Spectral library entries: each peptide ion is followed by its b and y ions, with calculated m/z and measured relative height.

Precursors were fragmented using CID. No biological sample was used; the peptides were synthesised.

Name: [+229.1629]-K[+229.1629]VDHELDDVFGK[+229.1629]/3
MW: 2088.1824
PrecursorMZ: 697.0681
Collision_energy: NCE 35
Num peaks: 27
294.218 20 b1^2+
343.752 30 b2^2+
376.276 200 y1
401.265 999 b3^2+
433.297 270 y2
469.795 130 b4^2+
534.316 370 b5^2+
576.311 10 y8^2+
580.366 529 y3
587.428 80 b1
590.858 210 b6^2+
644.840 140 y9^2+
648.372 699 b7^2+
679.434 370 y4
686.497 20 b2
705.885 490 b8^2+
751.888 10 y11^2+
755.419 619 b9^2+
794.461 290 y5
801.523 180 b3
828.953 260 b10^2+
857.464 60 b11^2+
909.488 130 y6
938.582 20 b4
1022.572 120 y7
1151.615 30 y8
1288.673 250 y9

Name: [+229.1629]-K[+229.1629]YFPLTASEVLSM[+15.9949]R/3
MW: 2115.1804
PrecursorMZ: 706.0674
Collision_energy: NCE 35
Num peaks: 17
375.694 428 y6^2+
449.284 999 b3^2+
497.810 285 b4^2+
554.352 428 b5^2+
604.876 428 b6^2+
621.339 285 y5
640.394 428 b7^2+
683.855 285 y12^2+
748.432 714 b9^2+
750.381 143 y6
797.966 571 b10^2+
837.413 143 y7
854.508 285 b11^2+
897.560 285 b3
908.451 143 y8
1009.498 143 y9
1219.635 285 y11

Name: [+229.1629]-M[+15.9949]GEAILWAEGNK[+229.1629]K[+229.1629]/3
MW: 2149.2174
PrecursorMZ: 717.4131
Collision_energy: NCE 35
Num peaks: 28
367.270 60 y2^2+
376.276 180 y1
377.206 90 b1
424.292 40 y3^2+
452.803 999 y4^2+
517.324 260 y5^2+
552.843 280 y6^2+
563.270 80 b3
634.307 90 b4
645.882 300 y7^2+
702.424 240 y8^2+
733.534 50 y2
747.391 220 b5
758.966 100 y9^2+
794.485 270 y10^2+
847.577 50 y3
859.006 50 y11^2+
860.475 270 b6
887.982 549 b12^2+
904.598 190 y4
1033.641 90 y5
1046.554 70 b7
1104.678 130 y6
1117.591 80 b8
1246.634 190 b9
1290.757 70 y7
1303.655 10 b10
1417.698 20 b11

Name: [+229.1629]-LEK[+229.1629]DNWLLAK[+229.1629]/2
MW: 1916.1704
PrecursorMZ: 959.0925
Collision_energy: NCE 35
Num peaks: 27
343.254 70 b1
376.276 460 y1
430.284 10 y5^2+
447.313 450 y2
472.297 210 b2
487.305 10 y6^2+
529.816 70 b5^2+
560.397 390 y3
622.856 170 b6^2+
673.481 240 y4
679.398 260 b7^2+
723.448 440 y8^2+
735.940 150 b8^2+
771.458 230 b9^2+
787.969 290 y9^2+
829.555 170 b3
859.560 290 y5
944.582 999 b4
973.603 719 y6
1058.625 180 b5
1088.630 190 y7
1244.704 210 b6
1357.788 380 b7
1445.888 90 y8
1470.872 380 b8
1541.909 270 b9
1574.931 70 y9

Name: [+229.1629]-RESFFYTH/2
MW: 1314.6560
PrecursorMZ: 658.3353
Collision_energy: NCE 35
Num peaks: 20
257.124 160 y2
357.666 20 y5^2+
375.211 10 b4^2+
386.271 100 b1
401.182 10 y6^2+
420.188 110 y3
448.745 100 b5^2+
465.703 50 y7^2+
515.314 140 b2
530.277 460 b6^2+
567.256 230 y4
580.801 999 b7^2+
602.346 919 b3
714.325 60 y5
749.414 80 b4
801.357 140 y6
896.483 190 b5
930.399 30 y7
1059.546 370 b6
1160.594 769 b7

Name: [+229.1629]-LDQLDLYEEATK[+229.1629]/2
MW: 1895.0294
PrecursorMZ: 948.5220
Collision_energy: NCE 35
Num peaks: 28
343.254 100 b1
376.276 160 y1
458.281 509 b2
477.323 120 y2
485.258 20 y6^2+
541.800 50 y7^2+
548.361 280 y3
586.340 170 b3
599.314 60 y8^2+
655.856 110 y9^2+
677.403 250 y4
699.424 160 b4
719.885 80 y10^2+
777.398 150 y11^2+
806.446 250 y5
814.451 999 b5
927.535 699 b6
969.509 250 y6
1082.593 599 y7
1090.598 120 b7
1197.620 230 y8
1219.641 270 b8
1310.704 60 y9
1348.683 120 b9
1419.720 40 b10
1438.763 240 y10
1520.768 30 b11
1553.790 210 y11

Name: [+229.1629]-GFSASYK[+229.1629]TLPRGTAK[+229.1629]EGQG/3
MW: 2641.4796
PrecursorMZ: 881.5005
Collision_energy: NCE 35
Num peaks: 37
287.192 87 b1
434.260 174 b2
460.256 217 y7^2+
521.292 174 b3
592.329 217 b4
600.345 261 b7^2+
615.344 174 y10^2+
650.869 608 b8^2+
671.886 261 y11^2+
679.361 217 b5
707.411 999 b9^2+
722.409 348 y12^2+
747.420 304 y5
755.937 261 b10^2+
818.457 348 y6
833.988 478 b11^2+
842.425 521 b6
862.498 434 b12^2+
901.038 261 y13^2+
913.022 87 b13^2+
919.505 130 y7
948.541 87 b14^2+
976.526 521 y8
982.570 261 y14^2+
1026.086 478 y15^2+
1061.605 434 y16^2+
1105.121 564 y17^2+
1127.170 174 b15^2+
1132.627 87 y9
1178.655 391 y18^2+
1191.691 87 b16^2+
1199.682 217 b7
1229.680 391 y10
1300.730 130 b8
1342.764 43 y11
1413.814 174 b9
1443.812 87 y12

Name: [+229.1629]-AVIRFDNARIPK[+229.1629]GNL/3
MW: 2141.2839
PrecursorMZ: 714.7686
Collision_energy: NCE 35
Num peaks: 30
301.207 40 b1
335.234 20 b4^2+
379.242 10 y5^2+
400.276 50 b2
466.282 210 b6^2+
513.360 50 b3
513.835 40 y7^2+
523.303 40 b7^2+
549.353 40 y8^2+
558.822 20 b8^2+
606.375 999 y9^2+
636.872 100 b9^2+
660.424 40 y4
663.888 80 y10^2+
669.461 80 b4
693.414 689 b10^2+
737.422 40 y11^2+
741.941 10 b11^2+
757.477 180 y5
815.473 20 y12^2+
816.529 20 b5
870.561 120 y6
872.015 70 y13^2+
920.570 10 b12^2+
921.549 20 y14^2+
931.556 500 b6
949.080 40 b13^2+
1045.599 20 b7
1211.742 40 y9
1272.737 40 b9

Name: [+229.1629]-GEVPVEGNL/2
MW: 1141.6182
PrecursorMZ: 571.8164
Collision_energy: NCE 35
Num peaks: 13
246.145 30 y2
287.192 10 b1
303.166 60 y3
416.234 30 b2
432.209 230 y4
515.303 999 b3
612.355 50 b4
628.330 330 y6
711.424 589 b5
727.398 10 y7
840.466 210 b6
897.488 100 b7
1011.531 40 b8